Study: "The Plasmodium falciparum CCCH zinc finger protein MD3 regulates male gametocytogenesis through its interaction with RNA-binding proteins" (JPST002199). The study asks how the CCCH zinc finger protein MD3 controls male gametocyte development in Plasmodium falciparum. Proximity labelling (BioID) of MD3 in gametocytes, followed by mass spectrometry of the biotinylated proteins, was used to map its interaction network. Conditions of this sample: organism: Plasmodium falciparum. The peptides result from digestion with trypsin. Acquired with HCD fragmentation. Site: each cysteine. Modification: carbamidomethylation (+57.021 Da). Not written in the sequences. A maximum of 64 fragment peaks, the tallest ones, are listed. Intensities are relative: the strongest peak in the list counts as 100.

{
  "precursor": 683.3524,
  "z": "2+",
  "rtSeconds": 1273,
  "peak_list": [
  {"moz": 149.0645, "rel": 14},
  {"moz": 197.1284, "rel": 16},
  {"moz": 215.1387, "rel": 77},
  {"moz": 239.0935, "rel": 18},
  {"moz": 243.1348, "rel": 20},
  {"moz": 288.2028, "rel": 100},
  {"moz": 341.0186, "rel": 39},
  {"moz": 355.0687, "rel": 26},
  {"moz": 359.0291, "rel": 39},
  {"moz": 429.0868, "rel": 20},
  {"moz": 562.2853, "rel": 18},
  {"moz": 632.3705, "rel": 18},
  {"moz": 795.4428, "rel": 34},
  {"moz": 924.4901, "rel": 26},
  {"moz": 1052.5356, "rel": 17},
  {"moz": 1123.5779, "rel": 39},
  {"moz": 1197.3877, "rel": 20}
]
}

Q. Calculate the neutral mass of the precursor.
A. Using (m/z − 1.00728) × 2, the mass is 1364.690 Da.

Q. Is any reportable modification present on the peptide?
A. No, none.

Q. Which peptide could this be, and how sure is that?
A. EIAQEYKTDLR, probability 99%

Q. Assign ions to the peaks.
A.
215.14,a2
243.13,b2
288.20,y2
562.29,y9(2+)
632.37,y5
795.44,y6
924.49,y7
1052.54,y8
1123.58,y9

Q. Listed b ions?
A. b2.